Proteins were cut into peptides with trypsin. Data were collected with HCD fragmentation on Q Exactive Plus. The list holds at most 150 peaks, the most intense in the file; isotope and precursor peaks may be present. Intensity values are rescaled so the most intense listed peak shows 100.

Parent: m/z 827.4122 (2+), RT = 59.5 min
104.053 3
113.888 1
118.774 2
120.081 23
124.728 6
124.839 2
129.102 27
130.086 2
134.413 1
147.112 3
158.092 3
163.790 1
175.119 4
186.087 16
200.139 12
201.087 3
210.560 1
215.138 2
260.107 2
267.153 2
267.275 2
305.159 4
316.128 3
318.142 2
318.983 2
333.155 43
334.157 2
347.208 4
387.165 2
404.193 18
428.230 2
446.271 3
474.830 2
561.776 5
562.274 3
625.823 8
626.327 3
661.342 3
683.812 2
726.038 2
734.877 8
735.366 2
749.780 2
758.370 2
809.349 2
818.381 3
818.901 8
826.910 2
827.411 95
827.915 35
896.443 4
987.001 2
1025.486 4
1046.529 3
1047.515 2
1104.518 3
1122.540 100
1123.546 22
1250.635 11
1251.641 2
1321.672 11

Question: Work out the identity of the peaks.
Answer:
- y1, 175.119
- y4, 446.271
- y8, 896.443
- y9, 1025.486
- y10, 1122.540
- y10^2, 561.776
- y11, 1250.635
- y11^2, 625.823
- y12, 1321.672
- y12^2, 661.342
- y13^2, 734.877
- b2, 186.087
- b3, 333.155
- b4, 404.193
- b3-17, 316.128
- b4-17, 387.165
- a2, 158.092
- a3, 305.159
- p-17^2, 818.901
- p^2, 827.411
- internal AK, 200.139
- internal EA, 201.087
- internal FAK, 347.208
- immonium F, 120.081
- b3 13C, 334.157
- y10^2 13C, 562.274
- y11^2 13C, 626.327
- p^2 13C, 827.915
- y10 13C, 1123.546
- y11 13C, 1251.641

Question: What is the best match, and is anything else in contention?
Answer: NAFAKPESFSEAVTR - confident

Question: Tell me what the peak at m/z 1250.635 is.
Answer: Peak at m/z 1250.635, assigned y11: the last 11 residues (KPESFSEAVTR), charge 1+.

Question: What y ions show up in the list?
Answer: y1, y4, y8, y9, y10, y11, y12 and y13.

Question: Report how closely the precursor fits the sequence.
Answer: From the calculated m/z, 827.4152, an error of -3.6 ppm follows.

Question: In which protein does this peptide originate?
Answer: PRA1 family protein (AXG93_1864s1050, A0A176WP95), residues 124 to 138 (other genes whose proteins hold it: 1).